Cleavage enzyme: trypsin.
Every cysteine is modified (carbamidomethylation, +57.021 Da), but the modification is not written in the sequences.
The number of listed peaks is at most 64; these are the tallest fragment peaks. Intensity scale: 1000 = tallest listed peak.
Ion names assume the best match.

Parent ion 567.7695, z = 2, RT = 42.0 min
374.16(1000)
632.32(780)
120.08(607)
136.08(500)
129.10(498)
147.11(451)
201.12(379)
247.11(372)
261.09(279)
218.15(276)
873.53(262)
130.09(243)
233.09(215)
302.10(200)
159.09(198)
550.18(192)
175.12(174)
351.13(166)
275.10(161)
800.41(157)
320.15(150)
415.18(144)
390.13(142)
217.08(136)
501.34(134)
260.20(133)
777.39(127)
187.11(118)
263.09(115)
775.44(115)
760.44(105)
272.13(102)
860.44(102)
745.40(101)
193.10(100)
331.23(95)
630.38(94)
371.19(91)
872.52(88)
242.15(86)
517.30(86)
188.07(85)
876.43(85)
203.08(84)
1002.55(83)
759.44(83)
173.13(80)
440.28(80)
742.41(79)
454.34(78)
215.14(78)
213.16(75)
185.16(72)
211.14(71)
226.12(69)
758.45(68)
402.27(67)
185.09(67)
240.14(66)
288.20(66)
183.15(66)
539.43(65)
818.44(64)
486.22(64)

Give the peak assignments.
147.11 = y1 +K | 218.15 = y2 +A | 331.23 = y3 +I | 402.27 = y4 +A | 517.30 = y5 +D | 632.32 = y6 +D | 745.40 = y7 +I | 860.44 = y8 +D | 275.10 = b2 +[Gln->pyro-Glu]-QY | 390.13 = b3 +D | 129.10 = y1-H2O | 130.09 = y1-NH3 | 201.12 = y2-NH3 | 247.11 = a2 | 302.10 = int(DDA) | 371.19 = int(DAIA) | 415.18 = int(IDDA) | 136.08 = Imm-Y

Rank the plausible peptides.
1. [Gln->pyro-Glu]-QYDIDDAIAK, confident

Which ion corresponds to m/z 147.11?
m/z 147.11, ion y1, the last residue (K), charge 1+.

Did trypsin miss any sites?
The peptide contains none.

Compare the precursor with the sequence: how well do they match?
Calculated m/z: 567.7693; error: +0.3 ppm.